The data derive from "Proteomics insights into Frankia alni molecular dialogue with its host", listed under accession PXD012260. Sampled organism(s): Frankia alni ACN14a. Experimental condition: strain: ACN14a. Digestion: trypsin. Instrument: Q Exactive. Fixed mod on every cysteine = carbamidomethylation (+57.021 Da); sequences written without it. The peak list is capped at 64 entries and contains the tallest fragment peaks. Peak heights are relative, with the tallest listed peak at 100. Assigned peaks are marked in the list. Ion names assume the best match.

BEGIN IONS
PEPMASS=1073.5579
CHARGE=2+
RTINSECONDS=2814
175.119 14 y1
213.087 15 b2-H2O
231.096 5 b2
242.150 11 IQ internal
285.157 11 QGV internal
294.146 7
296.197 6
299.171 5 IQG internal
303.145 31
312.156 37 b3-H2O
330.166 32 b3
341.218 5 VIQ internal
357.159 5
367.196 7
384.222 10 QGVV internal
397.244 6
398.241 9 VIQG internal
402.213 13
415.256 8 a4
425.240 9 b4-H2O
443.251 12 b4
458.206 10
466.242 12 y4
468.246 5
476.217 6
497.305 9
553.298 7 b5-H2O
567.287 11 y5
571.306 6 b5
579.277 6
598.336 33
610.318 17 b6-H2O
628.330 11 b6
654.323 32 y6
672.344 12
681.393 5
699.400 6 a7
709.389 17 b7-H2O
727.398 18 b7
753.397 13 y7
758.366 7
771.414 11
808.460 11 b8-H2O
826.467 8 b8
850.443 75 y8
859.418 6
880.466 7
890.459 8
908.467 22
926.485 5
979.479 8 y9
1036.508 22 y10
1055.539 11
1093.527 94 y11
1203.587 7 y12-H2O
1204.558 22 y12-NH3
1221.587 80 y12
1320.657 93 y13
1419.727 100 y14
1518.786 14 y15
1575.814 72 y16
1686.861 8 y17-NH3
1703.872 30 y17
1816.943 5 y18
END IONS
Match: ETVIQGVVVQGGEPVSTGYAR
Confidence: 99%
Modifications: none
Elemental formula: C93H152N26O32
Theoretical neutral mass: 2145.1066 Da
Error: -2.5 ppm
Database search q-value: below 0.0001
From protein: DUF1416 domain-containing protein (FRAAL0944, Q0RS55)
Protein's organism: Frankia alni
Observed mass: 2145.101 Da
Residues whose order the peaks leave open: E1-T2, G18-A20